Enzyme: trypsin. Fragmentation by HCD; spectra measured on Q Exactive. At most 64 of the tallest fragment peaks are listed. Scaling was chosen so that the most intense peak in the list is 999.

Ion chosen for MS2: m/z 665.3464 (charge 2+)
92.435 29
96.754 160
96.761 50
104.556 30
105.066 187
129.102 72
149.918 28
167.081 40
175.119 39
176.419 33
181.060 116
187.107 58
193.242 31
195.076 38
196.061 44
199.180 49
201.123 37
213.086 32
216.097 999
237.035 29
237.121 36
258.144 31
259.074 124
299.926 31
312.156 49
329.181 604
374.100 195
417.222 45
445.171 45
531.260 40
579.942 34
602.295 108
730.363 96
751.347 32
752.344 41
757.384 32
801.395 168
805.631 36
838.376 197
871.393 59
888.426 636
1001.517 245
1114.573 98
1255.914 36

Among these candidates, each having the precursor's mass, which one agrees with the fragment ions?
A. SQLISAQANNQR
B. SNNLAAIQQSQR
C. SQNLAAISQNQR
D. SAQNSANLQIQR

A
The number of matched b and y ions is 10 for A, 1 for B, 3 for C and 1 for D.

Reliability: confident
Annotation:
b2	216.097
y8	888.426
b3	329.181
y9	1001.517
y7	801.395
y5	602.295
y6	730.363
y8-NH3	871.393
b3-NH3	312.156
y3	417.222
y4	531.260
y1	175.119
int IS	201.123